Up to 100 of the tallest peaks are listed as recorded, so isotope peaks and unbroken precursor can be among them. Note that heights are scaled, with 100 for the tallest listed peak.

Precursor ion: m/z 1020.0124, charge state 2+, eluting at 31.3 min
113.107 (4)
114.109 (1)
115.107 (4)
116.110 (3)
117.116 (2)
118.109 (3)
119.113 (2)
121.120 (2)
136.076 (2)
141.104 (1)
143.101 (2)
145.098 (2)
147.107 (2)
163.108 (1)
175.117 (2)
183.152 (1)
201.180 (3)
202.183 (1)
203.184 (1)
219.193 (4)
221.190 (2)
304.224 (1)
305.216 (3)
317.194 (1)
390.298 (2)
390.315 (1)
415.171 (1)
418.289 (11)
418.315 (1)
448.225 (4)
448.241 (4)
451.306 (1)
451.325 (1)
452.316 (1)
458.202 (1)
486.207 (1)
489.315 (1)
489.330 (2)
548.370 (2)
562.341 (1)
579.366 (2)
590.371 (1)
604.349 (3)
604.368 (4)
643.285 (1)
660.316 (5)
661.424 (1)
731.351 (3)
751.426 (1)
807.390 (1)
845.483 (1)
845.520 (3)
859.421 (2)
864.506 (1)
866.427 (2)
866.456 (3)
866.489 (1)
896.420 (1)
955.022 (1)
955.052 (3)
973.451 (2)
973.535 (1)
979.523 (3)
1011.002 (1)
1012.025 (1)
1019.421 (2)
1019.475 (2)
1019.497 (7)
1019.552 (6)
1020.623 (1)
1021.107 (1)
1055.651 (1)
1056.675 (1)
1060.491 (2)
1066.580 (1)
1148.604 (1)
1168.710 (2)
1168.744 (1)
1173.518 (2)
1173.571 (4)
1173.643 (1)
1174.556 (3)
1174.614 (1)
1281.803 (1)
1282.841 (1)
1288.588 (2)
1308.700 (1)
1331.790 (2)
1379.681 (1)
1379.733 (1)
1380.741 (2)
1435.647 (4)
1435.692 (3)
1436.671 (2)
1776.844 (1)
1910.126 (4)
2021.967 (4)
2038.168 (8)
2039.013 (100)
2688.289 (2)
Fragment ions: 175.117 [y1]; 317.194 [y3]; 448.241 [y4]; 660.316 [y6]; 731.351 [y7]; 859.421 [y8]; 973.451 [y9]; 1060.491 [y10]; 1173.571 [y11]; 1288.588 [y12]; 1435.647 [y13]; 418.289 [b1]; 489.330 [b2]; 604.368 [b3]; 751.426 [b4]; 866.456 [b5]; 979.523 [b6]; 1066.580 [b7]; 1308.700 [b9]; 1379.733 [b10]; 643.285 [y6-NH3]; 1776.844 [b14-NH3]; 390.298 [a1]; 1011.002 [p-H2O++]; 2039.013 [p]; 305.216 [whole tag]; 113.107 [reporter ion]; 114.109 [reporter ion]; 115.107 [reporter ion]; 116.110 [reporter ion]; 117.116 [reporter ion]; 118.109 [reporter ion]; 119.113 [reporter ion]; 121.120 [reporter ion]
What it could be: {"[+304.2054]-IADFDLSNQAPDMAAR": 0.99}
Elemental formula: C80[13C]7H139N24[15N]O29S | Calculated mass: 2038.0096 Da | Error: +0.3 ppm | Cleavages seen: 13 of 15 | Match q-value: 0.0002 | Precursor neutral mass: 2038.010 Da | Residues the ladder does not order: P11-D12

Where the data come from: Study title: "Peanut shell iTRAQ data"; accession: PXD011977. Sample origin: Arachis hypogaea. Recorded for this sample: run type: fraction series; material: shell; extract: high-pH reversed-phase peptide fraction; itraq channels: mixed treatment conditions. Proteins were subjected to digestion with trypsin. Mass spectrometer: TripleTOF 5600.